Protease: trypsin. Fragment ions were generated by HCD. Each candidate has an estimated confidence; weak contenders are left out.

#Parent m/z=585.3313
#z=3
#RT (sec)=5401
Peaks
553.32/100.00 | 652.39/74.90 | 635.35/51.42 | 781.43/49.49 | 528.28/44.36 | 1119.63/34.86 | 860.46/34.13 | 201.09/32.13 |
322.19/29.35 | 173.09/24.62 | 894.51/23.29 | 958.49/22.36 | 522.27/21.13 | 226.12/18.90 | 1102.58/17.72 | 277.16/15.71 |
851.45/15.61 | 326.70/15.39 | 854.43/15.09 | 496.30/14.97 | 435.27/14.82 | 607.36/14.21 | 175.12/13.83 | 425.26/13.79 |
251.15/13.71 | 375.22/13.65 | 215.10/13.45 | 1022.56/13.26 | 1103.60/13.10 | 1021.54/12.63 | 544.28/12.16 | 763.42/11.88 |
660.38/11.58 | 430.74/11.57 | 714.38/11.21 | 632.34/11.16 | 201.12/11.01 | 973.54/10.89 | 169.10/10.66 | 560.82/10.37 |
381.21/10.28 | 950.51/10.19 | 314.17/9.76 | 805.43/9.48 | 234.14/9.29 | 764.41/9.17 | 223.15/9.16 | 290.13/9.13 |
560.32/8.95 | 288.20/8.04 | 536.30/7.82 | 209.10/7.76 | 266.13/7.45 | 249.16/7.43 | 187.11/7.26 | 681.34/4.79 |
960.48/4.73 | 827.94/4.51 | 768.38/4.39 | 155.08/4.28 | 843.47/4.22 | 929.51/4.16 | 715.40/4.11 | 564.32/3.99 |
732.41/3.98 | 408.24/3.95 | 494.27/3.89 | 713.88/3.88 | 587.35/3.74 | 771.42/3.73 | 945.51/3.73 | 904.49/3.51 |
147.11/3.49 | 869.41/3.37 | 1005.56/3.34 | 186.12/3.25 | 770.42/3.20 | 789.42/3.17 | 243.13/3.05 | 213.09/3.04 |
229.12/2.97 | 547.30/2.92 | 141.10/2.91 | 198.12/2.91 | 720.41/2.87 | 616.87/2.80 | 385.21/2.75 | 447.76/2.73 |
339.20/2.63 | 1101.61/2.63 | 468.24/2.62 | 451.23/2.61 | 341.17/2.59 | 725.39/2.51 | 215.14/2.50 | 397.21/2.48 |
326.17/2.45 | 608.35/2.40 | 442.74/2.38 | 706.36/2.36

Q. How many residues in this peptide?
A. The peptide is 16 residues long.

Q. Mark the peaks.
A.
y5 553.32
y6 652.39
b6 635.35
y7 781.43
y10 1119.63
b8 860.46
b2 201.09
internal LAH 322.19
a2 173.09
y8 894.51
b5 522.27
internal PQ 226.12
b10 1102.58
y5(2+) 277.16
y6(2+) 326.70
y4 496.30
internal LAHL 435.27
y1 175.12
y3 425.26
internal HL 251.15
y9 1022.56
y7-H2O 763.42
b8(2+) 430.74
internal EV-CO 201.12
b9 973.54
y10(2+) iso1 560.82
b3 314.17
y7-NH3 764.41
internal HL-CO 223.15
y10(2+) 560.32
y2 288.20
y5-NH3 536.30
internal AH 209.10
internal GAH 266.13
b7 732.41
y3-NH3 408.24
a5 494.27
y9-NH3 1005.56
internal EL 243.13
internal EV 229.12
internal PQ-CO 198.12
b4 385.21
y8(2+) 447.76
internal LPQ 339.20
y10-H2O 1101.61
internal PQLE 468.24
b14-NH3(2+) 725.39
internal EL-CO 215.14
y11-NH3(2+) 608.35

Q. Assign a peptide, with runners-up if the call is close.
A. AELAHLPQLEVGAHLR
Confidence: very strong
Other possibilities: none close

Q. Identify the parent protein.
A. Peptidyl-prolyl cis-trans isomerase (B9G79_16630, A0A1Z3NCB3, Bdellovibrio bacteriovorus), residues 78 to 93.